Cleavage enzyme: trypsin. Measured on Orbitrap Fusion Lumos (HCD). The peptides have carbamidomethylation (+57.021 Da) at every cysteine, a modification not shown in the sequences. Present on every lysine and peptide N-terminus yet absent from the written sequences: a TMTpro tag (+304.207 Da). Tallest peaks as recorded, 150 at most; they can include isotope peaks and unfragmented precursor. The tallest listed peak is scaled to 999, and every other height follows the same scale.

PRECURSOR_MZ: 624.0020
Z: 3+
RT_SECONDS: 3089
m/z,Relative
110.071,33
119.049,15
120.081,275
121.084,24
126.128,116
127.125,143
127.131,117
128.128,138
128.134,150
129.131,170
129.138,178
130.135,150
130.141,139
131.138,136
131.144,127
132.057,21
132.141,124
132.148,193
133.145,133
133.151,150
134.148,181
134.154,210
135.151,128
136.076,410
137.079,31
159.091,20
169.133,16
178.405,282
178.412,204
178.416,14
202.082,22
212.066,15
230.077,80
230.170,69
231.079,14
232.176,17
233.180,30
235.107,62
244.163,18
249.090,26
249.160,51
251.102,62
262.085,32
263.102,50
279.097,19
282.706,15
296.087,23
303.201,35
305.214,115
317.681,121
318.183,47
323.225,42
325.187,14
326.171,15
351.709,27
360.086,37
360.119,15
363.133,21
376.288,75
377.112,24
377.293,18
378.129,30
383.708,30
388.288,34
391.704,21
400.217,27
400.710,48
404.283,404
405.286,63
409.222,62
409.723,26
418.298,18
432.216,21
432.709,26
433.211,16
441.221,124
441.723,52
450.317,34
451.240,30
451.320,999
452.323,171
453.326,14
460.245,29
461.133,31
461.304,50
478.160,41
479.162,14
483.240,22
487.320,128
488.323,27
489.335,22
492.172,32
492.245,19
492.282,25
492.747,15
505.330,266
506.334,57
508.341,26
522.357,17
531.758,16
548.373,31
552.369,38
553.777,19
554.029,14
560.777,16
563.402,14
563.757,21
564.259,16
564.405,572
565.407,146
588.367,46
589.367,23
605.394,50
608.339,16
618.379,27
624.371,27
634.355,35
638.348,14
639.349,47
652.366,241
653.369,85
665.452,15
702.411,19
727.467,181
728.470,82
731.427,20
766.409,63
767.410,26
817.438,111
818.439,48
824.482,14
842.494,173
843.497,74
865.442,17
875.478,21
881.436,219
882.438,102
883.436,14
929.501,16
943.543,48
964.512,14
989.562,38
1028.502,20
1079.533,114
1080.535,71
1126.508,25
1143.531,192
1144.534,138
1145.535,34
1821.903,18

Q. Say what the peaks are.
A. 120.081 immonium F; 121.084 immonium F M+1; 126.128 tag reporter; 127.125 tag reporter; 127.131 tag reporter; 128.128 tag reporter; 128.134 tag reporter; 129.131 tag reporter; 129.138 tag reporter; 130.135 tag reporter; 130.141 tag reporter; 131.138 tag reporter; 131.144 tag reporter; 132.141 tag reporter; 132.148 tag reporter; 133.145 tag reporter; 133.151 tag reporter; 134.148 tag reporter; 134.154 tag reporter; 135.151 tag reporter; 136.076 immonium Y; 137.079 immonium Y M+1; 202.082 internal ND-CO; 230.077 internal ND; 231.079 internal TM[+15.9949]-H2O; 235.107 internal DF-CO; 249.090 internal TM[+15.9949]; 251.102 internal DY-CO; 262.085 internal M[+15.9949]N; 263.102 internal DF; 279.097 internal DY; 282.706 y2++; 305.214 intact tag; 363.133 internal TM[+15.9949]N; 376.288 a1; 377.112 internal M[+15.9949]ND; 377.293 a1 M+1; 378.129 internal DFD; 404.283 b1; 405.286 b1 M+1; 451.320 y1; 452.323 y1 M+1; 453.326 y1 M+2; 478.160 internal TM[+15.9949]ND; 479.162 internal TM[+15.9949]ND M+1; 487.320 b2-H2O; 488.323 b2-H2O M+1; 492.172 internal NDFD; 505.330 b2; 506.334 b2 M+1; 564.405 y2; 565.407 y2 M+1; 588.367 b3-CH4SO; 589.367 b3-CH4SO M+1; 634.355 b3-H2O; 652.366 b3; 653.369 b3 M+1; 702.411 b4-CH4SO; 727.467 y3; 728.470 y3 M+1; 766.409 b4; 767.410 b4 M+1; 817.438 b5-CH4SO; 818.439 b5-CH4SO M+1; 824.482 y4-H2O; 842.494 y4; 843.497 y4 M+1; 881.436 b5; 882.438 b5 M+1; 883.436 b5 M+2; 964.512 b6-CH4SO; 989.562 y5; 1028.502 b6; 1079.533 b7-CH4SO; 1080.535 b7-CH4SO M+1; 1126.508 b7-NH3; 1143.531 b7; 1144.534 b7 M+1; 1145.535 b7 M+2

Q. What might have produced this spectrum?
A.
- VTM[+15.9949]NDFDYLK (0.99)

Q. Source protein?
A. RAC-beta serine/threonine-protein kinase (AKT2, P31751), residues 147 to 156.

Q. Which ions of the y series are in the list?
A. y1, y2, y3, y4 and y5.

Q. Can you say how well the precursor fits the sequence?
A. theoretical_mz=624.0019; error=+0.1 ppm.